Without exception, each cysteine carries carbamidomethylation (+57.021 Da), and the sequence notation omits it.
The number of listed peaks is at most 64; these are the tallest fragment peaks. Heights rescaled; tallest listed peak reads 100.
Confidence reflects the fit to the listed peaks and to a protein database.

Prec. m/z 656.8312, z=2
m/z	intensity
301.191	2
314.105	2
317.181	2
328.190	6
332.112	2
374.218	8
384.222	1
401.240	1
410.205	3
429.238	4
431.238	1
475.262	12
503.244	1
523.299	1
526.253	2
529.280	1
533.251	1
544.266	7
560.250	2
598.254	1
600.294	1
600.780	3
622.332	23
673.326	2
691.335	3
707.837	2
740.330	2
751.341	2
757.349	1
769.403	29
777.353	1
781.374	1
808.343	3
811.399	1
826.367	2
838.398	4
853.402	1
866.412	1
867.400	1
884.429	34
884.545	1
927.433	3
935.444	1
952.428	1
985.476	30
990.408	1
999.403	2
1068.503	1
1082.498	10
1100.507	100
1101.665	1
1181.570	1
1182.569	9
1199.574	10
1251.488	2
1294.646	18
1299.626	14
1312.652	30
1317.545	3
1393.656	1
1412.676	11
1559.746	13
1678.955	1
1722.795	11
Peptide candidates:
#1 LVDTDFFTGAAR: confident, 99%
Elemental formula: C59H89N15O19
Error: +1.5 ppm
Explained intensity: 73%
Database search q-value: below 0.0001
Stretches of unproven order: G9-R12
Peak labels:
328.190 → b3
332.112 → int(DTD)
374.218 → y4
401.240 → a4
429.238 → b4
475.262 → y5
526.253 → b5-H2O
544.266 → b5
600.294 → y11++
622.332 → y6
673.326 → b6-H2O
691.335 → b6
769.403 → y7
838.398 → b7
866.412 → y8-H2O
867.400 → y8-NH3
884.429 → y8
985.476 → y9
1082.498 → y10-H2O
1100.507 → y10
1181.570 → y11-H2O
1182.569 → y11-NH3
1199.574 → y11
1312.652 → p

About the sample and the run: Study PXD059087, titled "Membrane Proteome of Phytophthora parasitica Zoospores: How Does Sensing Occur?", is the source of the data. The analysed material came from Phytophthora nicotianae. Conditions of this sample: material: zoospore flagella membrane fraction; time: zoospore stage; medium: V8 liquid medium, then 2% water agar for 7 days, zoospores released in water; extract: membrane-enriched (Mem-PER), SDS-PAGE gel band in-gel tryptic digest. Peptides were produced with trypsin as the protease. Instrument = timsTOF Pro.